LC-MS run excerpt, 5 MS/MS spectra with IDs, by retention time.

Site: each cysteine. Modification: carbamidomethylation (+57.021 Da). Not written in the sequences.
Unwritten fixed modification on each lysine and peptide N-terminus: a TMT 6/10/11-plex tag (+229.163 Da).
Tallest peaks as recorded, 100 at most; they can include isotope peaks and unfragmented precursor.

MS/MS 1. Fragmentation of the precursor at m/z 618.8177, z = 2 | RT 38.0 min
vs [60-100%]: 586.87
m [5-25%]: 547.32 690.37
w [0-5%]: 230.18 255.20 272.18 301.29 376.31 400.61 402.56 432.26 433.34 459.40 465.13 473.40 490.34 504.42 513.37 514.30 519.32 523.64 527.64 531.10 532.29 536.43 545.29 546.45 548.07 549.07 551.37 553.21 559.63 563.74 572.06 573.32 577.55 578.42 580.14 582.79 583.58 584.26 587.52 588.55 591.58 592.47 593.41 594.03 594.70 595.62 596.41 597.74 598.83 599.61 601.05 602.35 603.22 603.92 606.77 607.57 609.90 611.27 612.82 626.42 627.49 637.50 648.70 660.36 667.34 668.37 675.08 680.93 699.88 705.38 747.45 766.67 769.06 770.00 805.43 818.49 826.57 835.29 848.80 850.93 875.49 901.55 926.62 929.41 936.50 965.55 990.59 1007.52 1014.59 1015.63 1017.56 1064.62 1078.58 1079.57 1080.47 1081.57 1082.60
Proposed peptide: AMDISAM[+15.9949]PR
Match confidence: 0.90
Share of listed intensity explained: 13%
Annotated peaks: y6 at 690.37, b3 +AMD at 547.32, b7 at 965.55, p-H2O^2+ at 609.90

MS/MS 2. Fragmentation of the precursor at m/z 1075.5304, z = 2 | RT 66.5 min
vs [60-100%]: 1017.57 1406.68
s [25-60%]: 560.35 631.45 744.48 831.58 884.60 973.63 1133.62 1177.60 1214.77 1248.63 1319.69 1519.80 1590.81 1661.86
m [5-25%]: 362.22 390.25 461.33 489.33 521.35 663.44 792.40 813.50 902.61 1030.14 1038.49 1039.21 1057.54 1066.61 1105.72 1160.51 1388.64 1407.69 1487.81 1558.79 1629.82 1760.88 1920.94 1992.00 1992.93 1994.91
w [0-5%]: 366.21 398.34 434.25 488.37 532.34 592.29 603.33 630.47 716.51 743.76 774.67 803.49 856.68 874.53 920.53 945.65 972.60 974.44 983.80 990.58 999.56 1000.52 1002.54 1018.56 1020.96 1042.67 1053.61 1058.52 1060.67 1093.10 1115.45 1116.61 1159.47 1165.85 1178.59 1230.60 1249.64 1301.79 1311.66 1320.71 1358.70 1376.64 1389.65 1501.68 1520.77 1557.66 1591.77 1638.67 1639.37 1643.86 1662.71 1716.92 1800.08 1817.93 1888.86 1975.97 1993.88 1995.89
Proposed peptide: CVAALSAACPQEAASTASR
Match confidence: 0.99
Share of listed intensity explained: 86%
Annotated peaks: y4 at 434.25, y5 +S at 521.35, y6 +A at 592.29, y7 +A at 663.44, y8 +E at 792.40, y9 +Q at 920.53, y10 +P at 1017.57, y11 +C at 1177.60, y12 +A at 1248.63, y13 +A at 1319.69, y14 +S at 1406.68, y15 +L at 1519.80, y16 +A at 1590.81, y17 +A at 1661.86, y18 +V at 1760.88, b1 +C at 390.25, b2 +V at 489.33, b3 +A at 560.35, b4 +A at 631.45, b5 +L at 744.48, b6 +S at 831.58, b7 +A at 902.61, b8 +A at 973.63, b9 +C at 1133.62, b11 +PQ at 1358.70, b12 +E at 1487.81, b13 +A at 1558.79, b14 +A at 1629.82, b15 +S at 1716.92, b16 +T at 1817.93, b17 +A at 1888.86, b18 +S at 1975.97, y10-H2O at 999.56, y10-NH3 at 1000.52, y11-NH3 at 1160.51, y13-H2O at 1301.79, y14-H2O at 1388.64, y17-H2O at 1643.86, b6-H2O at 813.50, b7-H2O at 884.60, a1 at 362.22, a2 at 461.33, a3 at 532.34, a4 at 603.33, a5 at 716.51, a6 at 803.49, a7 at 874.53, a9 at 1105.72, p-H2O^2+ at 1066.61, b8 iso1 at 974.44, y10 iso1 at 1018.56, y11 iso1 at 1178.59, y12 iso1 at 1249.64, y13 iso1 at 1320.71, y14 iso1 at 1407.69, y15 iso1 at 1520.77, y16 iso1 at 1591.77, y17 iso1 at 1662.71

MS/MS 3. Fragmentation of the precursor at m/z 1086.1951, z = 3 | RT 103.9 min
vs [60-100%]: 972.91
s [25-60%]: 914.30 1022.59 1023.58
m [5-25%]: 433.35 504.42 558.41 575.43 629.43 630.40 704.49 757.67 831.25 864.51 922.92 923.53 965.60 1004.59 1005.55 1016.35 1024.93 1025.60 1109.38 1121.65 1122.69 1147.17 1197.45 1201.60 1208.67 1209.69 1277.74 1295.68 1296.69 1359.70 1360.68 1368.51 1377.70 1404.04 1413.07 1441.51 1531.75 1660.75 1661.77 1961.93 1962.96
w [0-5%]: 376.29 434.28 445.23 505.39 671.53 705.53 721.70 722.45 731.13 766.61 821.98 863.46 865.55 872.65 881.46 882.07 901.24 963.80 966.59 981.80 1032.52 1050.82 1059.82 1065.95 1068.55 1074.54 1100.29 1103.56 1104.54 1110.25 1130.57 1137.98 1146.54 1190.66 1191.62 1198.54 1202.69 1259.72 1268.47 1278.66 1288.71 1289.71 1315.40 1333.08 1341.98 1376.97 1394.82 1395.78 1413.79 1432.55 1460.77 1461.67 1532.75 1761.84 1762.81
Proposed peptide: SAGLAPDCEASATAETTVSSVGTCEAAGK
Match confidence: 0.99
Share of listed intensity explained: 72%
Annotated peaks: y1 +K at 376.29, y2 +G at 433.35, y3 +A at 504.42, y4 +A at 575.43, y5 +E at 704.49, y6 +C at 864.51, y7 +T at 965.60, y8 +G at 1022.59, y9 +V at 1121.65, y10 +S at 1208.67, y11 +S at 1295.68, y12 +V at 1394.82, y15^2+ +ETT at 863.46, b5 at 629.43, b9 at 1130.57, b10 +A at 1201.60, b11 +S at 1288.71, b12 +A at 1359.70, b13 +T at 1460.77, b14 +A at 1531.75, b15 +E at 1660.75, b15^2+ at 831.25, b16 +T at 1761.84, b16^2+ at 881.46, b18 +TV at 1961.93, b19^2+ +S at 1024.93, b20^2+ +S at 1068.55, b22^2+ +VG at 1146.54, b27^2+ at 1413.07, y8-H2O at 1004.59, y9-H2O at 1103.56, y11-H2O at 1277.74, b14-H2O^2+ at 757.67, b18-H2O^2+ at 972.91, b21-H2O^2+ at 1109.38, y2 iso1 at 434.28, y3 iso1 at 505.39, b5 iso1 at 630.40, y5 iso1 at 705.53, y6 iso1 at 865.55, y7 iso1 at 966.59, y8 iso1 at 1023.58, y9-H2O iso1 at 1104.54, y9 iso1 at 1122.69, b10 iso1 at 1202.69, y10 iso1 at 1209.69, b11 iso1 at 1289.71, y11 iso1 at 1296.69, b12 iso1 at 1360.68, y12 iso1 at 1395.78, b14 iso1 at 1532.75, b15 iso1 at 1661.77, b16 iso1 at 1762.81, b18 iso1 at 1962.96

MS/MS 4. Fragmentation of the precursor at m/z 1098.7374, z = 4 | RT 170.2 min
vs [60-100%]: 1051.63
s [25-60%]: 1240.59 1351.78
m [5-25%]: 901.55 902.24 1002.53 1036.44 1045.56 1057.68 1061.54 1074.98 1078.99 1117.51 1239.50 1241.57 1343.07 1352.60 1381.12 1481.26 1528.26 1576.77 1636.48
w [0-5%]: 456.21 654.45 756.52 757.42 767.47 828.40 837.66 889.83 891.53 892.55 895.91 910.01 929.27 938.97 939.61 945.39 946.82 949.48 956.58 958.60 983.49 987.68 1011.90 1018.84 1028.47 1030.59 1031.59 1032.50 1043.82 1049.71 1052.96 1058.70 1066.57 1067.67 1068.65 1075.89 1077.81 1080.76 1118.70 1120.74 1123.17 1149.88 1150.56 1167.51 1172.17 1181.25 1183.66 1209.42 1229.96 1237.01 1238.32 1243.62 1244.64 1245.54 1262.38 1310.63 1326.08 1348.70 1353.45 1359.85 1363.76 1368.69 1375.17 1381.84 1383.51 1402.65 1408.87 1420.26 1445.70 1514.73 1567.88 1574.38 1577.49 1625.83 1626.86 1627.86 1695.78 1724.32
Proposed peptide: NYFLGDDGEPPCGLCVEQGHDGATAAWQDGPGCDVLER
Match confidence: 0.90
Share of listed intensity explained: 46%
Annotated peaks: y8 at 945.39, y9 +G at 1002.53, y10 +D at 1117.51, y11 +Q at 1245.54, y28^2+ at 1528.26, y29^3+ +P at 1051.63, b3 +NYF at 654.45, b4 +L at 767.47, b6 +GD at 939.61, b9 +DGE at 1240.59, b23^2+ at 1359.85, b25^2+ +TA at 1445.70, b26^2+ +A at 1481.26, b27^2+ +W at 1574.38, b29^2+ +QD at 1695.78, y29-H2O^3+ at 1045.56, y29^2+ or b12-H2O at 1576.77, y10 iso1 at 1118.70, b9 iso1 at 1241.57

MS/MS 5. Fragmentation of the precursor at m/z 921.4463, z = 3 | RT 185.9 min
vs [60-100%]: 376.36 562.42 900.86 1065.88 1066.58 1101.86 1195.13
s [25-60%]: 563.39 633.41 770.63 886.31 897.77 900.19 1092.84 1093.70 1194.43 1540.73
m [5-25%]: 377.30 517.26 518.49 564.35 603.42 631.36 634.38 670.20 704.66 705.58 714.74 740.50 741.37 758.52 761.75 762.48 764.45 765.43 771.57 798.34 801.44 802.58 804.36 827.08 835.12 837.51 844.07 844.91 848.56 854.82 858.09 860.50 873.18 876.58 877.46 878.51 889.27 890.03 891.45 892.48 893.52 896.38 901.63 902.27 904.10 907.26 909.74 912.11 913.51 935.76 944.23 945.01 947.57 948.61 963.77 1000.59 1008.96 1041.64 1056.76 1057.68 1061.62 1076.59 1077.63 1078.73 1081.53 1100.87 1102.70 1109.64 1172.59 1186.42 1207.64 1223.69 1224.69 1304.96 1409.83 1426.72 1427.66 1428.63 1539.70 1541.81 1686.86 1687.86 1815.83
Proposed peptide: SSISDGDGEDSFIFEANEAWK
Match confidence: 0.99
Share of listed intensity explained: 32%
Annotated peaks: y1 +K at 376.36, y2 +W at 562.42, y3 +A at 633.41, y4 +E at 762.48, y5 +N at 876.58, y6 +A at 947.57, y7 +E at 1076.59, b3 +SSI at 517.26, b7 at 891.45, b8 +G at 948.61, b9 +E at 1077.63, b12 +DSF at 1426.72, b13 +I at 1539.70, b13^2+ at 770.63, b14 +F at 1686.86, b15 +E at 1815.83, b16^2+ +A at 944.23, b18^2+ +NE at 1065.88, b20^2+ +AW at 1194.43, b6-H2O at 758.52, b11-H2O^2+ at 631.36, y8 or y20^2+ at 1223.69, y1 iso1 at 377.30, y2 iso1 at 563.39, y3 iso1 at 634.38, b9 iso1 at 1078.73, b14 iso1 at 1687.86

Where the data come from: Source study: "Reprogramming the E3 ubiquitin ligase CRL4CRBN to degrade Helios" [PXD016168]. Species: Homo sapiens. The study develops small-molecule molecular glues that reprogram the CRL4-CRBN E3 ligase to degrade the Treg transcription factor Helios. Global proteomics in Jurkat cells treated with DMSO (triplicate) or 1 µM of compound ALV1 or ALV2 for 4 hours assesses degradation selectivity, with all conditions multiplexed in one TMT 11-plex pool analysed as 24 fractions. Experimental condition: run type: fraction series; strain: Jurkat; material: cells; health: T-cell acute lymphoblastic leukemia cell line; time: 4 hours; tmt channels: vehicle (DMSO) x3, ALV1 1 µM, ALV2 1 µM; fraction: 24. The enzyme used for digestion was trypsin. The instrument in this experiment was Orbitrap Fusion Lumos; ions were fragmented by CID. Low-resolution MS/MS; allow 0.5 m/z on fragment masses.